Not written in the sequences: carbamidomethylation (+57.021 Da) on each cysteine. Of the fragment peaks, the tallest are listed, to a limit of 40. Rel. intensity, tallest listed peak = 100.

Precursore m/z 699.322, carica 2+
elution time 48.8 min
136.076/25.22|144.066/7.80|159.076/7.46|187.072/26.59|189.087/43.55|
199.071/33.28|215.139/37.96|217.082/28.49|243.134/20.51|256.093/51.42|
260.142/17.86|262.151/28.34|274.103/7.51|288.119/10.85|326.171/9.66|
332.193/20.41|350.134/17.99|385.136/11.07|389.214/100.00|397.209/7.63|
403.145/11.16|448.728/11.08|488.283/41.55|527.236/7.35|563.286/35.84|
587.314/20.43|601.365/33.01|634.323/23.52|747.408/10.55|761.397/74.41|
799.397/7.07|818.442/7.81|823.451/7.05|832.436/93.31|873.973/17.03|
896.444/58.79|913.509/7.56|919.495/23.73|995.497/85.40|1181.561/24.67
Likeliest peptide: DTGEYACLVGGQK (99%)
Modified residues: only the fixed ones | Calculated monoisotopic mass: 1396.6293 Da | Explained intensity: 67% | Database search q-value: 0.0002 | From protein: Obscurin (Obscn, A2AAJ9) | Residues: 5080-5092 | Measured neutral mass: 1396.629 Da
Assignments:
imm Y: 136.076
internal-TG: 159.076
internal-GE: 187.072
a2+: 189.087
b2-H2O+: 199.071
b2+: 217.082
b3-H2O+: 256.093
b3+: 274.103
internal-TGE: 288.119
y3+: 332.193
internal-GEY: 350.134
b4-H2O+: 385.136
y4+: 389.214
b4+: 403.145
y5+: 488.283
y6+: 601.365
y7+: 761.397
y8+: 832.436
y9+: 995.497
y11+: 1181.561

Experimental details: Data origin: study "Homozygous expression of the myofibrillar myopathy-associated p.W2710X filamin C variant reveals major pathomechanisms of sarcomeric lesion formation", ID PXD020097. Material from Mus musculus was analysed. Conditions of this sample: material: soleus muscle fiber sarcoplasm, laser-microdissected; extract: tryptic digest. Enzyme used for proteolysis: trypsin. Mass spectrometer used: Q Exactive.